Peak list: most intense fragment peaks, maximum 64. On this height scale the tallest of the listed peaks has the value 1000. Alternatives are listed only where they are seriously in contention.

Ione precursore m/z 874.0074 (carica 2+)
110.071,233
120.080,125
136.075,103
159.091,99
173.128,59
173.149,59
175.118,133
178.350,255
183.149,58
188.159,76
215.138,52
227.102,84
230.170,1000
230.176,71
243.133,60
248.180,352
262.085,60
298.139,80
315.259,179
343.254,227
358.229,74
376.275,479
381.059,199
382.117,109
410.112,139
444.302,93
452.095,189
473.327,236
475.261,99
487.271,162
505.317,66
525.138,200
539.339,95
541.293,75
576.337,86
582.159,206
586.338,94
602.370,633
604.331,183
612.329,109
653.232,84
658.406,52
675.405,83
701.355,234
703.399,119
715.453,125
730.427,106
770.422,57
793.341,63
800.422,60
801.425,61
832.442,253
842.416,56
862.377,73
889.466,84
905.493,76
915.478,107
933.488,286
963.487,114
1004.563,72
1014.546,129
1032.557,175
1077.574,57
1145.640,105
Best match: (+229.16)-ITC(+57.02)VETVIPEK(+229.16)
Confidence: confident, 99%
Intensity explained: 47%
Bond coverage: 10 of 10
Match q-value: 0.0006
Protein match: Tyrosine-protein kinase BTK (Btk, P35991)
Order not fixed by the main ion series: none
Labelled peaks:
- 230.17: whole tag
- 315.26: a1
- 343.25: b1
- 376.28: y1
- 444.30: b2
- 505.32: y2
- 576.34: a3
- 602.37: y3
- 604.33: b3
- 675.41: a4
- 703.40: b4
- 715.45: y4
- 832.44: b5
- 905.49: a6
- 915.48: b6-H2O
- 933.49: b6
- 1004.56: a7
- 1014.55: b7-H2O
- 1032.56: b7
- 1145.64: b8

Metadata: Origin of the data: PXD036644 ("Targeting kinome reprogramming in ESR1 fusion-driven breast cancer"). The study covers Homo sapiens and Mus musculus. Experimental condition: material: patient-derived xenograft tumor; clinical group: ER-positive breast cancer; fraction: 04. Proteins were proteolysed with trypsin. Mass spectrometer: LTQ Orbitrap. Fragmentation method: HCD.